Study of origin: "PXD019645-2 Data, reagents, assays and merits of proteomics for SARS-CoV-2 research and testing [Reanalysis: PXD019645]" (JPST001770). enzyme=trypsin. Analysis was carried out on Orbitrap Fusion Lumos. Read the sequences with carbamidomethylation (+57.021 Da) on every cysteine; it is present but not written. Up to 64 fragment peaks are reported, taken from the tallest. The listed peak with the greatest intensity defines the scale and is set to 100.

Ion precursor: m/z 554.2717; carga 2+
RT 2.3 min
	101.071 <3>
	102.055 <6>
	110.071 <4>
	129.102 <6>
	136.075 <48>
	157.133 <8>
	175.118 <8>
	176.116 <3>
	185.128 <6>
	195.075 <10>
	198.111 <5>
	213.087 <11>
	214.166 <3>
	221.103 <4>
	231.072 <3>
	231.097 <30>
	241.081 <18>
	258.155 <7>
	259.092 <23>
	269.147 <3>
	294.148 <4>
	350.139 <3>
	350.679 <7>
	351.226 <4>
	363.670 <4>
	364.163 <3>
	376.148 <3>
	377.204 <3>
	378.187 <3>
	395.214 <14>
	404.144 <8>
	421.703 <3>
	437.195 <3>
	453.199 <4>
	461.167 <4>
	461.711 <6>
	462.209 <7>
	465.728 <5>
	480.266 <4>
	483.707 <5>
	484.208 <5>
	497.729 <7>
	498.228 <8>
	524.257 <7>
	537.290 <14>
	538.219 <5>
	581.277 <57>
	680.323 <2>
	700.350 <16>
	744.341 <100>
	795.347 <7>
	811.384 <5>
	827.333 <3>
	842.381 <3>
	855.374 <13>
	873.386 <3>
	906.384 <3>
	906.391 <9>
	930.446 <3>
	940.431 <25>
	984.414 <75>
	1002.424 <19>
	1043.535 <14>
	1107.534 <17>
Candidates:
1. LAQDKEEM(+15.99)K - fairly high
PTMs: oxidation on M8
Chemical formula: C45H78N12O18S
Monoisotopic mass: 1106.5278 Da
Precursor mass error: +1.0 ppm
Explained intensity: 14%
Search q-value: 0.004
Observed mass: 1106.529 Da
Peak labels: 101.071 [imm(Q)], 102.055 [imm(E)], 129.102 [y1-18], 157.133 [a2], 185.128 [b2], 294.148 [y2], 453.199 [y7-18^2], 462.209 [y7^2], 465.728 [y8-64^2], 497.729 [y8^2], 498.228 [y8^2 M+1], 680.323 [y5], 795.347 [y6], 906.391 [y7-17], 930.446 [y8-64], 1107.534 [prec]